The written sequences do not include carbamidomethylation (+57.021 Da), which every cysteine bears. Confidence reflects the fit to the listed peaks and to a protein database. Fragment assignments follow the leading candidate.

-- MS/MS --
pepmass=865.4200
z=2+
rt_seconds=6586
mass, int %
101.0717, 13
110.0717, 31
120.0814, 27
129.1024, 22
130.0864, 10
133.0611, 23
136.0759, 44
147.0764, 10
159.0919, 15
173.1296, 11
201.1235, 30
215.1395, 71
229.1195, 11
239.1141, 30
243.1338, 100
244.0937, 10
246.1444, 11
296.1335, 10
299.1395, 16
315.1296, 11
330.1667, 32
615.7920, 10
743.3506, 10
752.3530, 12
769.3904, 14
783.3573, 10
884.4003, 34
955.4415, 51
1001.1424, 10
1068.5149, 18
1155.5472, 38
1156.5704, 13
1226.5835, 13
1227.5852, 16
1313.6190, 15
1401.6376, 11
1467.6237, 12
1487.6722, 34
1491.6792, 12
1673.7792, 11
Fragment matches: 133.0611 y1 +N | 246.1444 y2 +L | 769.3904 y7 | 884.4003 y8 +N(deam) | 955.4415 y9 +A | 1068.5149 y10 +L | 1226.5835 y12 +AS | 1313.6190 y13 +S | 1487.6722 y15 +SS | 243.1338 b2 +IE | 330.1667 b3 +S | 1155.5472 b12 | 229.1195 y2-NH3 | 752.3530 y7-NH3 | 215.1395 a2 | 173.1296 int. SL-CO | 201.1235 int. SL | 239.1141 int. HT | 244.0937 int. AN(deam)G | 296.1335 int. GHT | 110.0717 H immonium | 1227.5852 y12 13C
Top hit: IESSSASLAN(deam)GHTLDLN (99%)
Molecular formula: C71H116N20O30; Calculated monoisotopic mass: 1728.8166 Da; Backbone bonds with an ion: 11 of 16; Protein match: Basement membrane-specific heparan sulfate proteoglycan core protein (HSPG2, P98160); Residues: 2538-2554; Protein's organism: Homo sapiens; Observed mass: 1728.825 Da; Order taken from the database: I1-E2, A6-S7, G11-H12, T13-D15

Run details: The origin of the sample is Homo sapiens. Sample conditions: material: formalin-fixed paraffin-embedded tumor tissue; clinical group: diffuse large B-cell lymphoma; mixed: patient tumor and super-SILAC cell line standard; extract: tryptic peptides, strong anion exchange fractionation. The fragmentation method was HCD.